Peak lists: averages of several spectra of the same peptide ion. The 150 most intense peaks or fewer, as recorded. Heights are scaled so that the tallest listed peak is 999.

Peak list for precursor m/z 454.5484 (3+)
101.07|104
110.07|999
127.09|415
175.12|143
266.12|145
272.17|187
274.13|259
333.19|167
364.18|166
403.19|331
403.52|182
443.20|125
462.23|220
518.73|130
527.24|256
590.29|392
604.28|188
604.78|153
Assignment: GPHQQSHQESAR
Reliability: 99%
Chemical formula: C54H84N22O20 | Calculated monoisotopic mass: 1360.6232 Da | Explained intensity: 90% | Backbone bonds with an ion: 6 of 11 | Protein match: Filaggrin (FLG, P20930) | Protein's organism: Homo sapiens | Order not shown by the fragments: G1-P2, H3-S6, S10-A11
Assigned peaks: 175.12 is y1, 333.19 is y3, 462.23 is y4, 590.29 is y5, 364.18 is y6++, 604.28 is y10++, 403.19 is y10+++, 527.24 is y9-NH3++, 274.13 is b3-H2O, 127.09 is a2, 266.12 is int(HQ), 101.07 is immonium Q, 110.07 is immonium H, 403.52 is y10+++ isotope, 604.78 is y10++ isotope

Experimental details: Derived from Homo sapiens. Ions fragmented via HCD.